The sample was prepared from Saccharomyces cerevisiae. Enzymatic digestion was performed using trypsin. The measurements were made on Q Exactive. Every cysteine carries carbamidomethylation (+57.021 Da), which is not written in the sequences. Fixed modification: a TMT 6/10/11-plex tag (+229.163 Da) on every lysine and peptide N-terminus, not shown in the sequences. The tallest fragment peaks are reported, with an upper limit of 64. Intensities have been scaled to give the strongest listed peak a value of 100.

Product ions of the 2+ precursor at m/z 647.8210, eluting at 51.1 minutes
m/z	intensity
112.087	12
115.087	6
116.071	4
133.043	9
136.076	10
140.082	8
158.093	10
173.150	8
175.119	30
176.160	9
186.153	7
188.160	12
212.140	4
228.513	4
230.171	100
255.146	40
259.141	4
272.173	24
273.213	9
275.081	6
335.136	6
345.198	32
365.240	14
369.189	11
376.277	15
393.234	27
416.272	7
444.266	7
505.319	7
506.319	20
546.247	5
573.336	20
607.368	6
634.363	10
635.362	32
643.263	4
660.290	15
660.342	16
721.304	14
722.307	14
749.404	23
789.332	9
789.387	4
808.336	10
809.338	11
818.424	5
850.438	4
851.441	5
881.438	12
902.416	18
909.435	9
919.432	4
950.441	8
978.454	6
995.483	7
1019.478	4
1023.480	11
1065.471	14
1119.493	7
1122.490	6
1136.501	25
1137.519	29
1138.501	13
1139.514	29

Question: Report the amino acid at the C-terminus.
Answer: R (arginine).

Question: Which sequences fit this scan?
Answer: YLENCNPR, 0.99

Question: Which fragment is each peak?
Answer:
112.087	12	imm R-NH3
115.087	6	?
116.071	4	?
133.043	9	imm C(cam)
136.076	10	imm Y
140.082	8	?
158.093	10	y1-NH3
173.150	8	?
175.119	30	y1
176.160	9	?
186.153	7	?
188.160	12	?
212.140	4	?
228.513	4	?
230.171	100	tag ion
255.146	40	y2-NH3
259.141	4	?
272.173	24	y2
273.213	9	?
275.081	6	?
335.136	6	?
345.198	32	?
365.240	14	a1
369.189	11	y3-NH3
376.277	15	?
393.234	27	b1
416.272	7	?
444.266	7	?
505.319	7	?
506.319	20	b2
546.247	5	y4
573.336	20	?
607.368	6	a3
634.363	10	?
635.362	32	b3
643.263	4	y5-NH3
660.290	15	y5
660.342	16	?
721.304	14	?
722.307	14	?
749.404	23	b4
789.332	9	y6
789.387	4	?
808.336	10	?
809.338	11	?
818.424	5	?
850.438	4	?
851.441	5	?
881.438	12	a5
902.416	18	y7
909.435	9	b5
919.432	4	?
950.441	8	?
978.454	6	?
995.483	7	a6
1019.478	4	?
1023.480	11	b6
1065.471	14	?
1119.493	7	?
1122.490	6	?
1136.501	25	?
1137.519	29	?
1138.501	13	?
1139.514	29	?